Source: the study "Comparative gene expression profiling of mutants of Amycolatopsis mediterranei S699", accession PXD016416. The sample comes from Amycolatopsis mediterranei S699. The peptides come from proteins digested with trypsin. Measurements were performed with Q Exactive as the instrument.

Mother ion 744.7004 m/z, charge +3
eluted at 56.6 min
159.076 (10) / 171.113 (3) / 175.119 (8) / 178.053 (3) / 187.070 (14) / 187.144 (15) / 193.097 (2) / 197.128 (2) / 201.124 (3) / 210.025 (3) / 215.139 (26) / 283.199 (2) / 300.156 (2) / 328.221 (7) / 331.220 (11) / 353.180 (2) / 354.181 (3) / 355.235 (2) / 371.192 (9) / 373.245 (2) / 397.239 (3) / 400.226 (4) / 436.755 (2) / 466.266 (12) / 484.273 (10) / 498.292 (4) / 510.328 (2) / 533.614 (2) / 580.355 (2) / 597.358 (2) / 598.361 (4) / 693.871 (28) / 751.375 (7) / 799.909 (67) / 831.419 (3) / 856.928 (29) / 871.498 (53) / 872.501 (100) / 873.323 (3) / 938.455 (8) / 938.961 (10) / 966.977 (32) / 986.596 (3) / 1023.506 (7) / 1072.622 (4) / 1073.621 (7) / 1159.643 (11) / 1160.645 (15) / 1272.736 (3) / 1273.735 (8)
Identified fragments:
175.119  y1
331.220  y2
693.871  y13 2+
751.375  y14 2+
799.909  y15 2+
856.928  y16 2+
938.455  y17 2+
966.977  y18 2+
1023.506  y19 2+
187.070  b2
300.156  b3
159.076  a2
355.235  int. GLLA
371.192  int. LAEG
938.961  y17 2+ isotope
Possible peptides:
- GELGYNPDGLLAEGETLGDRR, 0.90
Modified residues: none; Elemental formula: C94H150N28O35; Calculated mass: 2231.0818 Da; Matched intensity: 42%; Cleavages seen: 9 of 20; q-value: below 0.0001; Source protein: LmbE family protein (RAM_03225, A0A9R0NR70); Residues: 40-60; Protein's organism: Amycolatopsis mediterranei; Neutral mass: 2231.079 Da; Order not shown by the fragments: G1-E2, G9-D19